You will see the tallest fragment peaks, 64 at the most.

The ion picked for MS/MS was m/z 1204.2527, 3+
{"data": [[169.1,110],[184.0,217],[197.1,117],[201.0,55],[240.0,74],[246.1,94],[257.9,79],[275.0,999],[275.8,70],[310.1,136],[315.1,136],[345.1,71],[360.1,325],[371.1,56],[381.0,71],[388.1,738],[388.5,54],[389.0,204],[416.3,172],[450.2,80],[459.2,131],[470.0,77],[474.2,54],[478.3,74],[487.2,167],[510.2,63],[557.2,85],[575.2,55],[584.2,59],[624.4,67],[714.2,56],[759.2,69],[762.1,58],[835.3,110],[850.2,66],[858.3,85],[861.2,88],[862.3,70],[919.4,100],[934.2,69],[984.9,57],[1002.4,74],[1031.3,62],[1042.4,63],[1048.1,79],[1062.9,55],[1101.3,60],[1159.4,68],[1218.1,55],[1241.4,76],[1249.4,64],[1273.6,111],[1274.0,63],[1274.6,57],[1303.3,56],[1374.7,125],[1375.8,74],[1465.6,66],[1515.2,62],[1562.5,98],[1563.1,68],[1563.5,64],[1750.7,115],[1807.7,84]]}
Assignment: [Carbamidomethyl]-C[Carbamidomethyl]GLVPVLAENYENEGTGC[Carbamidomethyl]TDTPEKGYLAVAVVK
Conf.: doubtful, 35%
Annotation:
| m/z | ion |
|---|---|
| 246.1 | y2 |
| 345.1 | y3 |
| 416.3 | y4 |
| 919.4 | y9 |
| 1374.7 | y13 |
| 1750.7 | y16 |
| 1807.7 | y17 |
| 1048.1 | y20(2+) |
| 1562.5 | y29(2+) |
| 1042.4 | y29(3+) |
| 275.0 | b2 |
| 388.1 | b3 |
| 487.2 | b4 |
| 584.2 | b5 |
| 1218.1 | b22(2+) |
| 360.1 | a3 |
| 459.2 | a4 |
| 1273.6 | y12 or b11 |
| 1375.8 | y13+i |

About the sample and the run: Enzyme: trypsin. Fragmented by HCD. MS2 resolution: low (0.5 m/z tolerance).